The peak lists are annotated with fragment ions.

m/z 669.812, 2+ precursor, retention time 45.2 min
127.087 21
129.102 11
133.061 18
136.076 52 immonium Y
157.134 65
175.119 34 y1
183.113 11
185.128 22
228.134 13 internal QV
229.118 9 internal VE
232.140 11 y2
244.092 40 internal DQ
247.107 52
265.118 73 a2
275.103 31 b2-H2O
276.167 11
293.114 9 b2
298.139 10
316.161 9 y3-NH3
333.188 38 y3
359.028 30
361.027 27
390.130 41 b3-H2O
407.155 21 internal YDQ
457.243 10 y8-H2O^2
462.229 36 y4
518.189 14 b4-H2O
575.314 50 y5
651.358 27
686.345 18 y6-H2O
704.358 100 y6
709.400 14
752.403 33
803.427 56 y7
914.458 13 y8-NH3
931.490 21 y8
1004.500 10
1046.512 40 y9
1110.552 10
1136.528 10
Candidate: EYDQVEIETGR
Conf.: very strong, 99%
Elemental formula: C56H87N15O23
Intensity explained: 66%
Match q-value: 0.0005
Source protein: CNH domain-containing protein (PTSG_01557, F2U0P7)
Location: 198-208
Protein's organism: Salpingoeca rosetta
Precursor neutral mass: 1337.609 Da

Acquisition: Proteins were digested with trypsin.